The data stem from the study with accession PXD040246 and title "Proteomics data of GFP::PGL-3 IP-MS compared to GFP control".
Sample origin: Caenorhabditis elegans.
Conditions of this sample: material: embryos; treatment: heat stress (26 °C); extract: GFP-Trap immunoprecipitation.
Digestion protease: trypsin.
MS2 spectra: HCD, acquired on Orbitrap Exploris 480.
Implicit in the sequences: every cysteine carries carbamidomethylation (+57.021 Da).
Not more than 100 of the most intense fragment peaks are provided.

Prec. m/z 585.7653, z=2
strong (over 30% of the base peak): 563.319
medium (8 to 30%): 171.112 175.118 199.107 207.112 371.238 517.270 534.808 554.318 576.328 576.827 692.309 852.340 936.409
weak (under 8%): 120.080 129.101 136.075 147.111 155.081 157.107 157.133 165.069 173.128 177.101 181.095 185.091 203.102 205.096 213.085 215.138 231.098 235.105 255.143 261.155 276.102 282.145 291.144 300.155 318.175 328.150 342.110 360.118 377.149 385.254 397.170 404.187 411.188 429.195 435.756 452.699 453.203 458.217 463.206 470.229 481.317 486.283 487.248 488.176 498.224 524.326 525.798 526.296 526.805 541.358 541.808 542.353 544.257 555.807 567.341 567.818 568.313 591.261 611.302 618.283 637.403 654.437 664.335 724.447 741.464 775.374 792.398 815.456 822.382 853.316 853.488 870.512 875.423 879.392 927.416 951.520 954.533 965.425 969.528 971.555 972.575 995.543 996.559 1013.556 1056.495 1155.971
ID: SFGGGFGENGNK
Certainty: 85%
Modified residues: none
Calculated mass: 1169.5102 Da
Intensity explained: 11%
Backbone bonds with an ion: 7 of 11
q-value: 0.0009
Residues the ladder does not order: S1-F2, G5-F6, G7-N9
Interpreted peaks:
147.111 y1 +K
261.155 y2 +N
318.175 y3 +G
618.283 y6 +GEN
822.382 y8 +GF
879.392 y9 +G
936.409 y10 +G
235.105 b2 +SF
129.101 y1-H2O
207.112 a2
120.080 imm. F
Apparently also in the isolation window: ETM[Oxidation]QFLNDR (2+, m/z 585.27): y1 175.118, b2 231.098, y3 404.187, y4 517.270, y5 664.335, y6 792.398